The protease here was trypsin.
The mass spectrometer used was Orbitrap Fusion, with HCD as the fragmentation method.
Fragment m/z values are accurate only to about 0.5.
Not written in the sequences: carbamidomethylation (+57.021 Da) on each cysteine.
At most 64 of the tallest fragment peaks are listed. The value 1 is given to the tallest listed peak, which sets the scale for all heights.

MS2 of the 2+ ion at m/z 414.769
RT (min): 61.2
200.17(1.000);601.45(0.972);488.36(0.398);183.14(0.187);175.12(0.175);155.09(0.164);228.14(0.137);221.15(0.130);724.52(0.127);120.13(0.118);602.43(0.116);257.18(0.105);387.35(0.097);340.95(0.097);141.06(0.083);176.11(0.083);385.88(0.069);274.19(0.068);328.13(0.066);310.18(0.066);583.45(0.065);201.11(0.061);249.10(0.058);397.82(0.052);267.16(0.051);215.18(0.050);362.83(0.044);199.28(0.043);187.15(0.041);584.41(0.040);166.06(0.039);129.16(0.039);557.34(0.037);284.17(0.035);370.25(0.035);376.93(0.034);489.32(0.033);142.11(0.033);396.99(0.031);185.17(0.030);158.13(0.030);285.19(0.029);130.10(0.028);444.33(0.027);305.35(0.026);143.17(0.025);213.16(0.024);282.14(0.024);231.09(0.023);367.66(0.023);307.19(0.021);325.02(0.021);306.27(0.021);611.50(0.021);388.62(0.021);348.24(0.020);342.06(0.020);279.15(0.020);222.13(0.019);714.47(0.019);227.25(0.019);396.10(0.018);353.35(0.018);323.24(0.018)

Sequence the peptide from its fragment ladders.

The precursor is at m/z 414.769, its charge is 2+, and its neutral mass is 827.523 Da.

In the y series, reading runs from the C-terminus and begins at water plus a proton (19.018):
y1 175.12: +156.10 = R
y2 274.19: +99.07 = V
y3 387.35: +113.16 = L/I
y4 488.36: +101.01 = T
y5 601.45: +113.09 = L/I
Delta mass, final y ion to intact peptide (MH+): 227.08 = perhaps A + R, or K/Q + V, or L/I + N (order unknown)

What the steps support is [gap 227.08]LTLVR; they leave the rest open. Read L as L or I.

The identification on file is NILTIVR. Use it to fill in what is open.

Gap 227.08 -> NI (227.127)
Its calculated mass is 827.523 Da, and the precursor gives 827.523.

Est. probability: 0.99
Marked peaks: 158.13 = y(1)-NH3, 175.12 = y(1), 200.17 = a(2), 228.14 = b(2), 257.18 = y(2)-NH3, 274.19 = y(2), 323.24 = b(3)-H2O, 370.25 = y(3)-NH3, 387.35 = y(3), 488.36 = y(4), 489.32 = y(4) M+1, 583.45 = y(5)-H2O, 601.45 = y(5), 602.43 = y(5) M+1